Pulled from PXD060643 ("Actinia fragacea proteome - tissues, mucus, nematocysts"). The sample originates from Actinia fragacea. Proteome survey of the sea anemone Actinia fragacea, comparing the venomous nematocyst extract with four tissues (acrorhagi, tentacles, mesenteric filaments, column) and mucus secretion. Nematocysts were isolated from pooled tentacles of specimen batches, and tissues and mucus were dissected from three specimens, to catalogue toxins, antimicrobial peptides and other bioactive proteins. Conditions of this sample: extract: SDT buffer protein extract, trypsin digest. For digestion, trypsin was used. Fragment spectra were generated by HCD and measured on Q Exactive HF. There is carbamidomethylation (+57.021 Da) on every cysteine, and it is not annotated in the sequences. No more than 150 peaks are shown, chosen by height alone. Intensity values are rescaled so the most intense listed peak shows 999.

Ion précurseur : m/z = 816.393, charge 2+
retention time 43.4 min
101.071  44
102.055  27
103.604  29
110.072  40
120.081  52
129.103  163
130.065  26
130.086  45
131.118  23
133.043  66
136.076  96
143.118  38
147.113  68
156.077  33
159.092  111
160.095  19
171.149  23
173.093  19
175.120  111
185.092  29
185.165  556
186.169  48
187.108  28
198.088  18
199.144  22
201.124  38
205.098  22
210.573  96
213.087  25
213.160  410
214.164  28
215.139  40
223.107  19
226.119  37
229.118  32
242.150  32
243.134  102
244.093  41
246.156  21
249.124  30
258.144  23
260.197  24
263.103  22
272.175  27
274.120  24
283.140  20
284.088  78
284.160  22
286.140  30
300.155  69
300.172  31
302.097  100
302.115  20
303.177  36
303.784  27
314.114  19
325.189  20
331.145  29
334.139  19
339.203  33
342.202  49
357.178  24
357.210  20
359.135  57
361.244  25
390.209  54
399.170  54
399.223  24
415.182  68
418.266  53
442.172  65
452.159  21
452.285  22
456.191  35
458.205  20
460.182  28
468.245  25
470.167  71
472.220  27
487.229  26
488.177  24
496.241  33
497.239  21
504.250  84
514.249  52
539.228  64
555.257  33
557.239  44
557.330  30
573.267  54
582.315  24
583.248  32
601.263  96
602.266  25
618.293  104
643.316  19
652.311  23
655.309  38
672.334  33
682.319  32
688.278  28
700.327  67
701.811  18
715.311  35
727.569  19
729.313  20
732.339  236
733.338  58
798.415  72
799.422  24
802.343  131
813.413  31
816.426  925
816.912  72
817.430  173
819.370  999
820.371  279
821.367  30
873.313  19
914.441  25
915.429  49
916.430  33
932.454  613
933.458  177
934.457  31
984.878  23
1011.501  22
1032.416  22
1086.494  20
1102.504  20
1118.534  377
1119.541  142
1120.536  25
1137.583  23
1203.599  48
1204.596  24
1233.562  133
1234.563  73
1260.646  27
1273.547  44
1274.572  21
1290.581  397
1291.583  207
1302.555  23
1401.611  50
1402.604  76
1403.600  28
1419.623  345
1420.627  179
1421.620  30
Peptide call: VLEGDWLSNNNSQR
Probability: 0.99
Modified residues: none | Chemical formula: C68H106N22O25 | Calculated monoisotopic mass: 1630.7699 Da | Share of listed intensity explained: 66% | Bonds covered: 12 of 13 | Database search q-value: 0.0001 | Termini: one end was not made by the enzyme | Order not fixed by the main ion series: V1-L2
Fragment assignments: 101.07 (imm(Q)), 102.06 (imm(E)), 159.09 (imm(W)), 160.10 (imm(W) iso1), 175.12 (y(1)), 185.17 (a(2)), 186.17 (a(2) iso1), 201.12 (internal LS), 213.16 (b(2)), 214.16 (b(2) iso1), 215.14 (internal LE-CO), 243.13 (internal LE), 272.18 (internal WL-CO), 274.12 (internal DW-CO), 284.09 (internal EGD-H2O), 300.16 (internal LEG), 300.17 (internal WL), 302.10 (internal EGD), 302.12 (internal DW), 303.18 (y(2)), 342.20 (b(3)), 359.14 (internal GDW), 390.21 (y(3)), 399.22 (b(4)), 415.18 (internal LEGD), 472.22 (internal GDWL), 487.23 (y(4)-NH3), 488.18 (internal EGDW), 496.24 (b(5)-H2O), 497.24 (b(5)-H2O iso1), 504.25 (y(4)), 514.25 (b(5)), 601.26 (y(5)-NH3), 602.27 (y(5)-NH3 iso1), 618.29 (y(5)), 672.33 (a(6)), 682.32 (b(6)-H2O), 700.33 (b(6)), 715.31 (y(6)-NH3), 732.34 (y(6)), 733.34 (y(6) iso1), 802.34 (y(7)-NH3), 813.41 (b(7)), 819.37 (y(7)), 820.37 (y(7) iso1), 914.44 (y(8)-H2O), 915.43 (y(8)-NH3), 916.43 (y(8)-NH3 iso1), 932.45 (y(8)), 933.46 (y(8) iso1), 934.46 (y(8) iso2), 1118.53 (y(9)), 1119.54 (y(9) iso1), 1120.54 (y(9) iso2), 1233.56 (y(10)), 1234.56 (y(10) iso1), 1273.55 (y(11)-NH3), 1290.58 (y(11)), 1291.58 (y(11) iso1), 1401.61 (y(12)-H2O), 1402.60 (y(12)-NH3), 1403.60 (y(12)-NH3 iso1), 1419.62 (y(12)), 1420.63 (y(12) iso1), 1421.62 (y(12) iso2)